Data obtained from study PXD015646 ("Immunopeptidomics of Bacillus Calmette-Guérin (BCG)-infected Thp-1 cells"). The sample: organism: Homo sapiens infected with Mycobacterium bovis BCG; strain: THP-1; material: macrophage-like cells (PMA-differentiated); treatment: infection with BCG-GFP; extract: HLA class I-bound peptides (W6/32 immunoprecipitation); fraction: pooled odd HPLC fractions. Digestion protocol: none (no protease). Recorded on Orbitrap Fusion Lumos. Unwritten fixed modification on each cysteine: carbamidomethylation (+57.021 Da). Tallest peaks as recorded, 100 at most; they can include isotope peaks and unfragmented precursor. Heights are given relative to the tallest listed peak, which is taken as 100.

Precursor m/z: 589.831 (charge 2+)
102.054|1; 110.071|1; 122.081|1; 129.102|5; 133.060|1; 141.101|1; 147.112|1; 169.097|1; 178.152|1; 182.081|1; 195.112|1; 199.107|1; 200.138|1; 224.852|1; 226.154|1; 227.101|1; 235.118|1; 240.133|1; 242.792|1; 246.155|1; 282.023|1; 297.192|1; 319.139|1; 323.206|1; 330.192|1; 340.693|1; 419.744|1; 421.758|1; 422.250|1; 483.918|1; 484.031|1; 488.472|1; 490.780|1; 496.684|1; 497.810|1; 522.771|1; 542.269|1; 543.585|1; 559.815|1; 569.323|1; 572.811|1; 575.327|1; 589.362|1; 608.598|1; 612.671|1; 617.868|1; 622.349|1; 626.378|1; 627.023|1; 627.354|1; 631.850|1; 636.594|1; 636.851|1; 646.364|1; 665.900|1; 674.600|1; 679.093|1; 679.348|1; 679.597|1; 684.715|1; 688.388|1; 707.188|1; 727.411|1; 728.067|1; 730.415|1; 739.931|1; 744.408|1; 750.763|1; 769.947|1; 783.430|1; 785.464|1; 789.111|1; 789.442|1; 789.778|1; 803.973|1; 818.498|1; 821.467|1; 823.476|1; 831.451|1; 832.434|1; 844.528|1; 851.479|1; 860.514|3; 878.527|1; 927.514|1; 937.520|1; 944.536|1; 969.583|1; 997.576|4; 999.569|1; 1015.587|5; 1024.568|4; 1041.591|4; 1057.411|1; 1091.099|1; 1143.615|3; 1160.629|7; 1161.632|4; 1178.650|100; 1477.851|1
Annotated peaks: 1178.650 -> precursor, 1041.591 -> y8, 997.576 -> b8, 1024.568 -> y8-NH3, 860.514 -> b7, 969.583 -> a8, 110.071 -> H immonium, 319.139 -> y2, 235.118 -> b2, 927.514 -> y7-NH3, 490.780 -> b8-NH3++, 944.536 -> y7, 727.411 -> y5-NH3, 330.192 -> b3-H2O, 831.451 -> y6, 422.250 -> b7-NH3++, 421.758 -> b7-H2O++, 182.081 -> y1
Likeliest peptide: HPISRLRHY - strong
PTMs: none | Calculated monoisotopic mass: 1177.6469 Da | Bonds covered: 5 of 8 | Protein: 2-oxoisovalerate dehydrogenase subunit alpha, mitochondrial (BCKDHA, P12694) | Measured neutral mass: 1177.647 Da | Residues whose order the peaks leave open: S4-R7